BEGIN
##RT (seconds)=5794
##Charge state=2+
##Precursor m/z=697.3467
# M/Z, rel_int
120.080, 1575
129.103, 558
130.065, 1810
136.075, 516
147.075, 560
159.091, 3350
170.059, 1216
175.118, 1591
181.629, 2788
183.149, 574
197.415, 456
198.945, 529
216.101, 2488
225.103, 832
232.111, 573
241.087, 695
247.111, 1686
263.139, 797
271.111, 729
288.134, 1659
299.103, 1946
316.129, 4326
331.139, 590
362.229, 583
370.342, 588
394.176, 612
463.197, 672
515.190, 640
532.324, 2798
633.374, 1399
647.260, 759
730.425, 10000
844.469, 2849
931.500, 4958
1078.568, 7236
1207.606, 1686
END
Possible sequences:
* WEFSNPTPFIR | firm, 99%
Elemental formula: C67H92N16O17
Monoisotopic mass: 1392.6826 Da
Error: -2.7 ppm
Matched intensity: 66%
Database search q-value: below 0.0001
Residues the ladder does not order: P8-I10
Assigned peaks: 120.080 imm(F), 159.091 imm(W), 175.118 y1, 288.134 a2, 316.129 b2, 463.197 b3, 532.324 y4, 633.374 y5, 730.425 y6, 844.469 y7, 931.500 y8, 1078.568 y9, 1207.606 y10

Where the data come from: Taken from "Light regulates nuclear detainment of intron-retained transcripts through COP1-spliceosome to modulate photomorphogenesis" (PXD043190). The sample was taken from Arabidopsis thaliana. Experimental condition: genotype: DCS2 overexpression (YFP tag); treatment: immunoprecipitation bait DCS2 (YFP tag). Proteins were cut into peptides with trypsin. Instrument used: Orbitrap Fusion. Fragmentation used: HCD.